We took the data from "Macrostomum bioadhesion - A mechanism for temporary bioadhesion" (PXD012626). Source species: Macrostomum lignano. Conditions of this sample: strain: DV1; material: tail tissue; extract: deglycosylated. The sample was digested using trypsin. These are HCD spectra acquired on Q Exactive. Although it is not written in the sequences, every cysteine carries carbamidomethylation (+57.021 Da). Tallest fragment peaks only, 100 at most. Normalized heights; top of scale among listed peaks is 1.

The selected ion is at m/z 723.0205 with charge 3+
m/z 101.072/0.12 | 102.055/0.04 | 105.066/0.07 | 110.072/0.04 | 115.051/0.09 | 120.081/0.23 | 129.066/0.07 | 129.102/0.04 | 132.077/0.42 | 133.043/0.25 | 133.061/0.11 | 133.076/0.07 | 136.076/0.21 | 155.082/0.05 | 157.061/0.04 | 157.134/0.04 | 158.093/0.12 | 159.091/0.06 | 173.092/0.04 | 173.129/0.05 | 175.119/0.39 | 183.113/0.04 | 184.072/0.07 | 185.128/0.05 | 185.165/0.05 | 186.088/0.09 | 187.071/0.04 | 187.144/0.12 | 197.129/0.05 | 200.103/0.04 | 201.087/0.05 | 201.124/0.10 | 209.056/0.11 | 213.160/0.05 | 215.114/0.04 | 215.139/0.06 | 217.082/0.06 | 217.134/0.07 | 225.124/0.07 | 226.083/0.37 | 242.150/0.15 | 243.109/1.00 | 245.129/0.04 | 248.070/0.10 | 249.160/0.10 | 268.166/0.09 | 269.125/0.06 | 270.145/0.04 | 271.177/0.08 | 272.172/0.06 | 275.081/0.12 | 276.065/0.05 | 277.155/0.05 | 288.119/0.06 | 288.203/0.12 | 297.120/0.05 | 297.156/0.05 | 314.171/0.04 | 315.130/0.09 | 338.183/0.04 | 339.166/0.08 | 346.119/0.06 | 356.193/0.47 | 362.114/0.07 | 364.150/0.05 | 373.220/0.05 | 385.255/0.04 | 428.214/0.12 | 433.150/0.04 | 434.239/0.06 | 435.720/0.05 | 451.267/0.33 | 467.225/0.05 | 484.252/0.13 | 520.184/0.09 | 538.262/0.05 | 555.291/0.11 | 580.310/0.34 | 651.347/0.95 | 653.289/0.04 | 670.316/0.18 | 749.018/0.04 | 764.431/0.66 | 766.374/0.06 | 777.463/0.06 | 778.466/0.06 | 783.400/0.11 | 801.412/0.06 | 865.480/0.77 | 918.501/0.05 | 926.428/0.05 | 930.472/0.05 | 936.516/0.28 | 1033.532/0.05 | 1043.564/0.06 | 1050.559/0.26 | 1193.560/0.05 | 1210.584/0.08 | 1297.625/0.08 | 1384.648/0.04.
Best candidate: NQLQADLSSCNATLAEYLR
Assignment confidence: 99%
PTMs: only the fixed ones
Chemical formula: C90H147N27O33S
Monoisotopic mass: 2166.0375 Da
Share of listed intensity explained: 78%
Backbone bonds with an ion: 17 of 18
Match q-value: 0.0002
Observed mass: 2166.040 Da
Stretches of unproven order: N1-Q2
Ion assignments:
b2	243.109
y5	651.347
y7	865.480
y6	764.431
b3	356.193
y1	175.119
b2-NH3	226.083
y4	580.310
y3	451.267
y8	936.516
y9	1050.559
immonium C(cam)	133.043
immonium Y	136.076
b6	670.316
QL internal	242.150
b4	484.252
CN internal	275.081
immonium Q	101.072
y2	288.203
TL-CO internal	187.144
LQAD internal	428.214
y1-NH3	158.093
b7	783.400
b5	555.291
LS internal	201.124
YL-CO internal	249.160
SC internal	248.070
QAD internal	315.130
NA internal	186.088
y2-NH3	271.177
y11	1297.625
b3-NH3	339.166
y10	1210.584
SCN internal	362.114
TL internal	215.139
b7-NH3	766.374
y3-NH3	434.239
CNA internal	346.119
AT-H2O internal	155.082
AE internal	201.087
y10-NH3	1193.560
TL-H2O internal	197.129
b5-NH3	538.262
LA internal	185.128
AEY internal	364.150
LS-CO internal	173.129
YL internal	277.155
b4-NH3	467.225
y8-H2O	918.501
y9-NH3	1033.532
LS-H2O internal	183.113
LAE internal	314.171
AT internal	173.092
y12	1384.648
a2	215.114
b6-NH3	653.289
LA-CO internal	157.134
immonium E	102.055
b3-H2O	338.183
QA internal	200.103
SCNA internal	433.150
AD internal	187.071